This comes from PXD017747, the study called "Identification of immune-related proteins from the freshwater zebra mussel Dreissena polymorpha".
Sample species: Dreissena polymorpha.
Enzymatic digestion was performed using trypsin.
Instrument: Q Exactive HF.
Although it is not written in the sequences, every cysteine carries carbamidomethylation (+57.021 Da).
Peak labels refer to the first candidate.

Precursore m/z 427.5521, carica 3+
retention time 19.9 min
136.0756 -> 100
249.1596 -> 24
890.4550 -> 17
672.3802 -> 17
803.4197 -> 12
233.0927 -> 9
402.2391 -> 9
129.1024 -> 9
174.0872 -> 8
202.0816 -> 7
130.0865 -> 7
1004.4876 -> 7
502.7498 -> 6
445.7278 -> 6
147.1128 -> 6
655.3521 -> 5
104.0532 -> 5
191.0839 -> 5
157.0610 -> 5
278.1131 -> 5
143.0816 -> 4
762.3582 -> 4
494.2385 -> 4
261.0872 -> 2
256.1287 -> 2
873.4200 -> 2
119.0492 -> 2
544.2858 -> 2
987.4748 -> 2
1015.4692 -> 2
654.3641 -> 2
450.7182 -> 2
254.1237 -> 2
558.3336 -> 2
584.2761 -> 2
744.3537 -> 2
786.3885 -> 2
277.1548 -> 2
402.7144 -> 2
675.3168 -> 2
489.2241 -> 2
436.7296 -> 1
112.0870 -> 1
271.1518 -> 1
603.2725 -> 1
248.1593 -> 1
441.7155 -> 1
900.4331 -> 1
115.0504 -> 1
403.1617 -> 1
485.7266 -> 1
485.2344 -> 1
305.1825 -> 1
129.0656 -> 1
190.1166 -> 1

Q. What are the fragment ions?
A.
| m/z | ion |
|---|---|
| 147.1128 | y1+ +K |
| 248.1593 | y2+ +T |
| 305.1825 | y3+ +G |
| 402.2391 | y4+ +P |
| 558.3336 | y5+ +R |
| 672.3802 | y6+ +N |
| 803.4197 | y7+ +M |
| 890.4550 | y8+ +S |
| 445.7278 | y8++ |
| 1004.4876 | y9+ +N |
| 502.7498 | y9++ |
| 584.2761 | y10++ +Y |
| 277.1548 | b2+ +LY |
| 129.1024 | y1-H2O+ |
| 130.0865 | y1-NH3+ |
| 654.3641 | y6-H2O+ |
| 655.3521 | y6-NH3+ |
| 786.3885 | y7-NH3+ |
| 873.4200 | y8-NH3+ |
| 436.7296 | y8-H2O++ |
| 987.4748 | y9-NH3+ |
| 494.2385 | y9-NH3++ |
| 1015.4692 | b9-H2O+ |
| 249.1596 | a2+ |
| 174.0872 | internal NS-CO |
| 202.0816 | internal NS |
| 256.1287 | internal PGT |
| 271.1518 | internal NR |
| 278.1131 | internal YN |
| 489.2241 | internal SMNR |
| 104.0532 | imm(M) |
| 112.0870 | imm(R-NH3) |
| 136.0756 | imm(Y) |

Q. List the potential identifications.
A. LYNSMNRPGTK
Match confidence: 99%

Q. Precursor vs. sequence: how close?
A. The theoretical m/z is 427.5520, which gives an error of +0.1 ppm.